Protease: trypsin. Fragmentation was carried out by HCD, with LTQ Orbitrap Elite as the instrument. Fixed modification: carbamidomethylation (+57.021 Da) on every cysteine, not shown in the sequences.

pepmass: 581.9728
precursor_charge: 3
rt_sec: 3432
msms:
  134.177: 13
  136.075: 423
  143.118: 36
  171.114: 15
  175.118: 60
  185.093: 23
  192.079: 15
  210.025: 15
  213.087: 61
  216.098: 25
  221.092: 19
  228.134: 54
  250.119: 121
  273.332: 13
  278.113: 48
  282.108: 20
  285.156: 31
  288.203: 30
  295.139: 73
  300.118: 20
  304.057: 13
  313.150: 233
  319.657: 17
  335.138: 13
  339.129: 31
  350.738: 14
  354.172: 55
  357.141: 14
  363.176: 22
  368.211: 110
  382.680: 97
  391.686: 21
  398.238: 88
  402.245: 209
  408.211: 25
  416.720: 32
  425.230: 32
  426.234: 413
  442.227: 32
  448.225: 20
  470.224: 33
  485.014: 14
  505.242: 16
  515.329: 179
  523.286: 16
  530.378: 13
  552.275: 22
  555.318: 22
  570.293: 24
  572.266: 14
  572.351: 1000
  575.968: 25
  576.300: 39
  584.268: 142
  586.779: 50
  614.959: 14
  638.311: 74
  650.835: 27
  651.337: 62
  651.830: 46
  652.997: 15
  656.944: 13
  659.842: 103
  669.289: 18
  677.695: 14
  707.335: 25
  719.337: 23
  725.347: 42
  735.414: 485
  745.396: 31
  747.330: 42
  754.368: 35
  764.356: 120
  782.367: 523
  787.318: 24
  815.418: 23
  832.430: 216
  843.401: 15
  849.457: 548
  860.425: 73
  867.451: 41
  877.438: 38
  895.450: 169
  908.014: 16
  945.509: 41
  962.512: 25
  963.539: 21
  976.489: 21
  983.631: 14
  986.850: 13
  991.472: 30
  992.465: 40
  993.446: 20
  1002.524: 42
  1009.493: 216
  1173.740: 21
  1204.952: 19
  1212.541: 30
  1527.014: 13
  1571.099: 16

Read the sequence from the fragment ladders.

Neutral precursor mass: 1742.897 Da, from m/z 581.9728 at charge 3+.

y ions, from the C-terminus, starting at water plus a proton (19.018):
y1 175.118: +156.100 = R
y2 288.203: +113.085 = L/I
y3 402.245: +114.042 = N
y4 515.329: +113.084 = L/I
y5 572.351: +57.022 = G
y6 735.414: +163.063 = Y
y7 849.457: +114.043 = N
Remaining mass between the last y ion and MH+: 894.45 = a gap (residues unknown)

b series from the N-terminal end, starting value H+ (1.007):
b2 185.093: +184.086 = a gap that could be P + S
b3 313.150: +128.057 = Q
b4 426.234: +113.084 = L/I
b5 523.286: +97.052 = P
b6 638.311: +115.025 = D
b7 725.347: +87.036 = S
b8 782.367: +57.020 = G
b9 895.450: +113.083 = L/I
b10 1009.493: +114.043 = N

Partial sequence: <184.086>QLPDSGLNYGLNLR. L = Leu or Ile.

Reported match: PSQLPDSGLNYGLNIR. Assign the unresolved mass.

PS accounts for the 184.086 gap (calc. 184.085).
Total: 1742.895 Da calculated, 1742.897 Da from the precursor.

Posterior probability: 99%
Matched peaks:
m/z 136.075: imm. Y
m/z 143.118: internal-GL-CO
m/z 171.114: internal-GL
m/z 175.118: y1+
m/z 185.093: b2+
m/z 213.087: internal-PD
m/z 216.098: internal-SQ
m/z 221.092: internal-YG
m/z 228.134: internal-LN
m/z 250.119: internal-NY-CO
m/z 278.113: internal-NY
m/z 282.108: internal-PDS-H2O
m/z 285.156: a3+
m/z 288.203: y2+
m/z 295.139: b3-H2O+
m/z 300.118: internal-PDS
m/z 313.150: b3+
m/z 357.141: internal-PDSG
m/z 368.211: y6++
m/z 398.238: a4+
m/z 402.245: y3+
m/z 416.720: y7-NH3++
m/z 425.230: y7++
m/z 426.234: b4+
m/z 470.224: internal-PDSGL
m/z 515.329: y4+
m/z 523.286: b5+
m/z 555.318: y5-NH3+
m/z 572.351: y5+
m/z 575.968: prec-H2O+++
m/z 576.300: prec-NH3+++
m/z 584.268: internal-PDSGLN
m/z 638.311: b6+
m/z 650.835: y12-H2O++
m/z 659.842: y12++
m/z 707.335: b7-H2O+
m/z 725.347: b7+
m/z 735.414: y6+
m/z 754.368: a8+
m/z 764.356: b8-H2O+
m/z 782.367: b8+
m/z 815.418: y15-NH3++
m/z 832.430: y7-NH3+
m/z 849.457: y7+
m/z 867.451: a9+
m/z 877.438: b9-H2O+
m/z 895.450: b9+
m/z 945.509: y8-NH3+
m/z 992.465: b10-NH3+
m/z 1009.493: b10+
m/z 1212.541: b12-NH3+